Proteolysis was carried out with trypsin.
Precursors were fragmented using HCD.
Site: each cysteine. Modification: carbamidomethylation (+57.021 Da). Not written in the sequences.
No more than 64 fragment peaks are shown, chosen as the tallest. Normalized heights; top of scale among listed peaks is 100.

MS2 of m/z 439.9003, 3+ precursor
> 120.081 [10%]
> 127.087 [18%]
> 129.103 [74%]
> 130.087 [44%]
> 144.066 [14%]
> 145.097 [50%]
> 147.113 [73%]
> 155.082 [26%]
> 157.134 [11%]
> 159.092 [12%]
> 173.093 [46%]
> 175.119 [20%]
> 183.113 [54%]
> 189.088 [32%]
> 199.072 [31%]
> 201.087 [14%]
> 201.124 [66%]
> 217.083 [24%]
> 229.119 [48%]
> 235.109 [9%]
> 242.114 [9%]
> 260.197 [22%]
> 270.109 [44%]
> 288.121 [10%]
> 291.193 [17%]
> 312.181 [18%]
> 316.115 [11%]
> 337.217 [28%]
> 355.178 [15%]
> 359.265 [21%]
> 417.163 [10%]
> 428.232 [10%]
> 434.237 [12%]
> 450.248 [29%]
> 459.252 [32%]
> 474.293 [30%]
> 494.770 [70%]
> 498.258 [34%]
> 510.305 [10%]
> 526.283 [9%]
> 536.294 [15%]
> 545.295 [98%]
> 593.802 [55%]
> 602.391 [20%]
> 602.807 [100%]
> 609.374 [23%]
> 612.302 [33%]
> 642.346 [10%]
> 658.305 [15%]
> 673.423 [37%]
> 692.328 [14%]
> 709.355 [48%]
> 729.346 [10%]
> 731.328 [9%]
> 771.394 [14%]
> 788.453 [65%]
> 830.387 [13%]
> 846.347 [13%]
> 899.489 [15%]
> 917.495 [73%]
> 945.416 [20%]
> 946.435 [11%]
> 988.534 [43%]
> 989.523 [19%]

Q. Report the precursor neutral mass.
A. Result 1316.679 Da; calc: (m/z − 1.00728) × 3.

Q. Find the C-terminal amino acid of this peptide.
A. K (lysine).

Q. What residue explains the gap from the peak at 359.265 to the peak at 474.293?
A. Taking the difference yields 115.028, in agreement with aspartate (D), residue mass 115.027.

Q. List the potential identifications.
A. LN(deam)TAEDAKDVIK - high

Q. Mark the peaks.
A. 129.103 y1-H2O, 130.087 y1-NH3, 145.097 int TA-CO, 147.113 y1, 155.082 int TA-H2O, 173.093 int TA, 189.088 int N(deam)T-CO, 199.072 int N(deam)T-H2O, 201.087 int AE, 201.124 a2, 217.083 int N(deam)T, 229.119 b2, 260.197 y2, 270.109 int N(deam)TA-H2O, 288.121 int N(deam)TA, 316.115 int AED, 337.217 y6²⁺, 359.265 y3, 417.163 int N(deam)TAE, 450.248 y8-H2O²⁺, 459.252 y8²⁺, 474.293 y4, 494.770 y9²⁺, 536.294 y10-H2O²⁺, 545.295 y10²⁺, 593.802 y11-H2O²⁺, 602.391 y5, 602.807 y11²⁺, 673.423 y6, 788.453 y7, 899.489 y8-H2O, 917.495 y8, 988.534 y9